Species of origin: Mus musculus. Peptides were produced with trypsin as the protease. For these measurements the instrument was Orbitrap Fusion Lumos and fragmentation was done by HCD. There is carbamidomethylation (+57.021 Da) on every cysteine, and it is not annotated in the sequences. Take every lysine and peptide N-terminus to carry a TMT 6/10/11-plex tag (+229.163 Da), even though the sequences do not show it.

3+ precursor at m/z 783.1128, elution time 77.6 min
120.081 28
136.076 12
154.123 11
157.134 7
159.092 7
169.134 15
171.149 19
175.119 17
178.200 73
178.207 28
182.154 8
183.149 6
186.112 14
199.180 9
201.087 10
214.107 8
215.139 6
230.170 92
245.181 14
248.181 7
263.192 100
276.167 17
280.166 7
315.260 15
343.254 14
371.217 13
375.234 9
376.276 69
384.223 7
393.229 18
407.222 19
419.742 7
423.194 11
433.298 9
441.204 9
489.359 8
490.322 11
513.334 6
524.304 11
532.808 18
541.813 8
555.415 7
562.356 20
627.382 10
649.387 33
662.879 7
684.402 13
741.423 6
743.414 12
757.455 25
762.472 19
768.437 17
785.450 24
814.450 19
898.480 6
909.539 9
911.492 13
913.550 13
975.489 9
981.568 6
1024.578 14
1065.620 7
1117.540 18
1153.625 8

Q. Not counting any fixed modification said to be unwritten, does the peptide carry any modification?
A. None.

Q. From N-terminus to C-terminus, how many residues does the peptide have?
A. Residues: 16.

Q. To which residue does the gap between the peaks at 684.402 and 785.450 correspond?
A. The residue matching the gap of 101.048 is threonine (T), residue mass 101.048.

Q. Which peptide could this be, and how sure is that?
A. LFHGTPVTIENFLSWK (very strong)

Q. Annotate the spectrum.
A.
m/z 120.081: imm. F
m/z 159.092: imm. W
m/z 230.170: whole tag
m/z 315.260: a1
m/z 343.254: b1
m/z 376.276: y1
m/z 384.223: b5-H2O++
m/z 393.229: b5++
m/z 490.322: b2
m/z 532.808: b8-H2O++
m/z 541.813: b8++
m/z 562.356: y2
m/z 627.382: b3
m/z 649.387: y3
m/z 662.879: b10++
m/z 684.402: b4
m/z 757.455: a5
m/z 762.472: y4
m/z 785.450: b5
m/z 909.539: y5
m/z 981.568: b7

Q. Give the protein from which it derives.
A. RWD domain-containing protein 1 (Rwdd1, Q9CQK7), residues 140 to 155.

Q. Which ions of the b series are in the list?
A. b1, b2, b3, b4, b5, b7, b8 and b10.